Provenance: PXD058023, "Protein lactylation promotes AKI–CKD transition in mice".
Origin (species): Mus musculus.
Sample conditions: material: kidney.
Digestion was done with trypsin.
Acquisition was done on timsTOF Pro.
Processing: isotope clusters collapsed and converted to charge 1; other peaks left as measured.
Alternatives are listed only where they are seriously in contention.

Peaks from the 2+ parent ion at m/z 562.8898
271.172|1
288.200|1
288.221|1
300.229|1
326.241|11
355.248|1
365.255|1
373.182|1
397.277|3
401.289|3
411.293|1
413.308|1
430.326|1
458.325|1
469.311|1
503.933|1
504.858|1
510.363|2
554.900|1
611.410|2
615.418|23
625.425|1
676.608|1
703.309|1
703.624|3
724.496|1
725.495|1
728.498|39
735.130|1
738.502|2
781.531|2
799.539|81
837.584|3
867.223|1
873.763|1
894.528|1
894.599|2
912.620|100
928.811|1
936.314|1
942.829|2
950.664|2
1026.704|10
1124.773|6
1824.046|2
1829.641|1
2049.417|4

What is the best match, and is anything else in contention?
VLLALK[hydroxyisobutyryl]LLR
P(correct): 0.90

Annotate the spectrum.
271.17: y2-NH3, 288.20: y2, 326.24: b3, 397.28: b4, 401.29: y3, 411.29: int LLAL, 510.36: b5, 615.42: y4, 724.50: b6, 728.50: y5, 799.54: y6, 837.58: b7, 912.62: y7, 950.66: b8, 1124.77: precursor

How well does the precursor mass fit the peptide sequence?
m/z calculated: 562.8919. Resulting error: -3.7 ppm.

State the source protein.
Interferon-induced protein with tetratricopeptide repeats 3 (Ifit3, Q64345), residues 211 to 219; it is shared, with other genes numbering 1.

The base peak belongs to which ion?
The m/z 912.620 peak is y7, meaning the last 7 residues (LALKLLR), charge 1+.